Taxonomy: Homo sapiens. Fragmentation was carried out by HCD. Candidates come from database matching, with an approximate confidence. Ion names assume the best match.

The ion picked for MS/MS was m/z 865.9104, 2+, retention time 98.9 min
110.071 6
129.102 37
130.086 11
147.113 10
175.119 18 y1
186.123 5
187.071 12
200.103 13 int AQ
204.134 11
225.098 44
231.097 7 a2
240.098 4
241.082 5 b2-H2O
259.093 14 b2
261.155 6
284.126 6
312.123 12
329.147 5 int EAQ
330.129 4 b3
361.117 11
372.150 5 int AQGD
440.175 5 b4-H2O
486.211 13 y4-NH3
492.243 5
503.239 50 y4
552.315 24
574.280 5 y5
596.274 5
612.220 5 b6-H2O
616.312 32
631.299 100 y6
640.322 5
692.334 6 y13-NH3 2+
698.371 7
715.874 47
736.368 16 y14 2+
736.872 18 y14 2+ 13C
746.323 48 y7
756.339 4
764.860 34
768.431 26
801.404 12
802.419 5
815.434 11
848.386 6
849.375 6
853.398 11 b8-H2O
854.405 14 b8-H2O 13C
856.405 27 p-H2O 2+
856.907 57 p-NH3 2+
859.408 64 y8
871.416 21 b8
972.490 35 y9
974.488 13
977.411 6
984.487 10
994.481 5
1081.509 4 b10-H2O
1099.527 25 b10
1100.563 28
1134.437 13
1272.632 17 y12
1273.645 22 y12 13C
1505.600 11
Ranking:
1. EEAQGDKIIDGAPC[Carbamidomethyl]AR picked at isotope +1 | 0.90
Mods: carbamidomethylation on C14 | Formula: C70H116N22O27S | Explained intensity: 56% | Backbone bonds with an ion: 10 of 15 | Neutral mass: 1729.806 Da (M+1 peak) | Stretches of unproven order: G5-K7, P13-A15